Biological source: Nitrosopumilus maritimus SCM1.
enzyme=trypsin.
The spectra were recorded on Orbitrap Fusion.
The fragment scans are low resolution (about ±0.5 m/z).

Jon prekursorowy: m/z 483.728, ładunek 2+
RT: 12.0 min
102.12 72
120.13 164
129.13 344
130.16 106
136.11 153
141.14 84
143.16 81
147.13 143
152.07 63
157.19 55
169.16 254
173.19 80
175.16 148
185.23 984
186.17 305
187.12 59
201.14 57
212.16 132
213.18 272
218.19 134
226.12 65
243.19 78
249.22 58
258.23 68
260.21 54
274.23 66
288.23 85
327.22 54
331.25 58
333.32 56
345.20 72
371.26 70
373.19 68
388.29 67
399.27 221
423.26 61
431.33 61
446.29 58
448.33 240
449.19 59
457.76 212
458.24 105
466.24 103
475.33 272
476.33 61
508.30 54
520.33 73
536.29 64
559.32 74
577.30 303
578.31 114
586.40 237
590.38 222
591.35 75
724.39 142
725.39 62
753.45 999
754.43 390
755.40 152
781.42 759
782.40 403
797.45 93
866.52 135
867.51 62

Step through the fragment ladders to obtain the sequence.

Neutral precursor mass: 965.441 Da, from m/z 483.728 at charge 2+.

y ions read from the C-terminal end; the starting point is water plus a proton (19.018):
y1 175.16: +156.14 = R
y2 288.23: +113.07 = L/I
y3 448.33: +160.10 = C(+57.02)
y4 577.30: +128.97 = E
y5 724.39: +147.09 = F
y6 781.42: +57.03 = G
From the last y ion to the intact peptide (MH+): 185.03 = perhaps A + N, or G + K/Q (order unknown)

Together the steps give [185.03]GFEC(cam)LR, with each open stretch written as its mass. L is written for L/I.

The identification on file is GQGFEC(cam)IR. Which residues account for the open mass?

185.03: GQ, 185.080 by calculation
Peptide mass: 965.439 Da (calculated).

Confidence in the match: 99%
Ions assigned: 781.42 is y6 | 782.40 is y6 isotope | 577.30 is y4 | 169.16 is b2-NH3 | 448.33 is y3 | 120.13 is immonium F | 175.16 is y1 | 724.39 is y5 | 578.31 is y4 isotope | 288.23 is y2 | 243.19 is b3 | 559.32 is y4-H2O | 373.19 is b4-NH3 | 226.12 is b3-NH3 | 725.39 is y5 isotope | 431.33 is y3-NH3 | 449.19 is y3 isotope | 157.19 is y1-H2O